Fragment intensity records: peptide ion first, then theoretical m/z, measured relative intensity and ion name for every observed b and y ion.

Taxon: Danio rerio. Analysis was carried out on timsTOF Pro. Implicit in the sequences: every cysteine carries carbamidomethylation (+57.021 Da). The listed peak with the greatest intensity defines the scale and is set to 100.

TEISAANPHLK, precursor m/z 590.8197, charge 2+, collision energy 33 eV
231.098 82 b2
260.197 24 y2
344.182 46 b3
397.256 49 y3
431.214 30 b4
494.309 90 y4
502.251 6 b5
573.288 11 b6
608.352 100 y5
679.389 54 y6
750.426 40 y7
784.384 5 b8
837.458 98 y8
921.442 13 b9
950.542 53 y9
1034.526 5 b10
1079.584 11 y10

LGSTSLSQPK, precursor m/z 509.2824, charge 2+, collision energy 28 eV
244.166 34 y2
258.145 19 b3
359.193 8 b4
372.224 55 y3
446.225 8 b5
459.256 73 y4
559.309 25 b6
572.340 91 y5
659.372 100 y6
760.420 67 y7
774.399 3 b8
847.452 44 y8
871.452 3 b9
904.473 86 y9

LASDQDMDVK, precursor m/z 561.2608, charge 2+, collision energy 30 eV
246.181 57 y2
272.160 11 b3
361.208 48 y3
387.187 53 b4
492.249 100 y4
515.246 69 b5
607.276 55 y5
735.334 58 y6
850.361 26 y7
937.393 93 y8
975.409 9 b9
1008.430 56 y9

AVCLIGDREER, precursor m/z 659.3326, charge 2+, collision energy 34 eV
304.162 50 y2
331.143 100 b3
433.204 58 y3
444.228 33 b4
557.312 59 b5
589.305 28 y4
614.333 77 b6
761.354 67 y6
874.438 27 y7
885.461 29 b8
987.522 29 y8
1014.504 17 b9
1143.546 50 b10

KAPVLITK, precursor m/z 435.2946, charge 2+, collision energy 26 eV
248.160 27 y2
361.245 100 y3
474.329 45 y4
573.397 34 y5
622.429 56 b6
670.450 44 y6
723.476 15 b7
741.487 21 y7